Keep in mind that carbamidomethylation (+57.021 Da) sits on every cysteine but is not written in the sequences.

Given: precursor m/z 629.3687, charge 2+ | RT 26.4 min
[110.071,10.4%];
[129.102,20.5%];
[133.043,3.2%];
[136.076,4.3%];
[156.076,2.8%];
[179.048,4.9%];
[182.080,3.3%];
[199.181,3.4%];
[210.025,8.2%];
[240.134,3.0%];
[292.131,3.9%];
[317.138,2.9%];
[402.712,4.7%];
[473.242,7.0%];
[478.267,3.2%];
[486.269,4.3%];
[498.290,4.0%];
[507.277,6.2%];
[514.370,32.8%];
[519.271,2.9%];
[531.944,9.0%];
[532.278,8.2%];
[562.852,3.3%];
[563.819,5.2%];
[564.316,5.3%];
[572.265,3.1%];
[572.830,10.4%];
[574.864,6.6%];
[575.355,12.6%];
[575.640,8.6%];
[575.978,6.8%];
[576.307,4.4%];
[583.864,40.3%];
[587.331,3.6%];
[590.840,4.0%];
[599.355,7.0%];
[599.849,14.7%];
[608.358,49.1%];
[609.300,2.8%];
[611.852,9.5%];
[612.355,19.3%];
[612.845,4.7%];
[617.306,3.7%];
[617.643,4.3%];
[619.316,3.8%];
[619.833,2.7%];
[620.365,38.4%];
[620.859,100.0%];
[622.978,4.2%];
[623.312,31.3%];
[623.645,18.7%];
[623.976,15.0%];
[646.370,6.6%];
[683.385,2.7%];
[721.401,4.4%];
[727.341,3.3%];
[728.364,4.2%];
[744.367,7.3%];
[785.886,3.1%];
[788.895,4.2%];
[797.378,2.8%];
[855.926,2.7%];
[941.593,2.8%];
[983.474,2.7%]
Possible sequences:
  CRRRDIRIL | fairly confident
Elemental formula: C51H96N22O13S
Monoisotopic mass: 1256.7248 Da
Cleavages seen: 5 of 8
Organism: Homo sapiens
Observed mass: 1256.723 Da
Peak annotations:
mz,ion
133.04,a1
317.14,b2
473.24,b3
507.28,b7++
514.37,y4
563.82,b8++
564.32,b8++ M+1
620.37,parent-H2O++
620.86,parent-NH3++
727.34,b5-NH3
744.37,b5
941.59,y7

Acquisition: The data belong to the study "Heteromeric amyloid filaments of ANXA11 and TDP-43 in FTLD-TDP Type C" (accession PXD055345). In terms of species, the sample is from Homo sapiens. Digestion of the proteins employed chymotrypsin. MS/MS on Q Exactive Plus, fragmentation by HCD.